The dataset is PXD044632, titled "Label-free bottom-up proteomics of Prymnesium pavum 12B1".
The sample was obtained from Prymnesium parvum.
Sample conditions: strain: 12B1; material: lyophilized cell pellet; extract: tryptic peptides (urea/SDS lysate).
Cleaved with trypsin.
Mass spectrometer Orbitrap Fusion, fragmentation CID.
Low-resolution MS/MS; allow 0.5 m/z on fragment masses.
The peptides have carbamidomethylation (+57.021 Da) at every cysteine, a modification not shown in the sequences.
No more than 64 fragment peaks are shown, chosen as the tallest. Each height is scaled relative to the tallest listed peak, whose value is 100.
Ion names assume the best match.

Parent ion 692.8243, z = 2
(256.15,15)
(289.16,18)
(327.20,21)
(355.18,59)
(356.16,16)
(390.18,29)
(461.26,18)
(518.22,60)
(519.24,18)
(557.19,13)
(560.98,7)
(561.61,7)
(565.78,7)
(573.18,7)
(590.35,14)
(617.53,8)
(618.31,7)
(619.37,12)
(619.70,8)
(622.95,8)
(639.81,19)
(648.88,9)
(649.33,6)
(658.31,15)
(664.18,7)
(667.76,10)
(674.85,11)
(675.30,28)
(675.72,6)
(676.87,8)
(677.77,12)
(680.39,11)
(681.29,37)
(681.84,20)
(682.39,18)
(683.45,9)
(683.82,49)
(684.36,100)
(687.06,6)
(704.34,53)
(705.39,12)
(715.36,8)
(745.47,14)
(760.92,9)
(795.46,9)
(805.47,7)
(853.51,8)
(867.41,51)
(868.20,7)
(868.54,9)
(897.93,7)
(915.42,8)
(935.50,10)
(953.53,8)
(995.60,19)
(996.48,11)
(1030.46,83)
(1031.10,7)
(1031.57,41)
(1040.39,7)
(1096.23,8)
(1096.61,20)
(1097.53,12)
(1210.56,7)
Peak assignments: 1030.46 y9; 518.22 b4; 355.18 b3; 704.34 y7; 867.41 y8; 683.82 precursor-18^2+; 681.29 b5; 390.18 y4; 327.20 a3; 1096.61 b9; 995.60 b8; 461.26 y5; 289.16 y3; 519.24 b4 13C; 356.16 b3 13C; 256.15 b2; 590.35 y6; 705.39 y7 13C; 1097.53 b9 13C; 996.48 b8 13C; 795.46 b6; 664.18 b5-17; 573.18 y6-17; 1210.56 b11
Putative IDs:
#1 (+27.99)-INVYYNEATGGR, probability 90%
PTMs: formylation on the N-terminus; Molecular formula: C60H89N17O21; Calculated mass: 1383.6419 Da; Error: -5.7 ppm; Share of listed intensity explained: 55%; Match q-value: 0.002; Residues the ladder does not order: I1-N2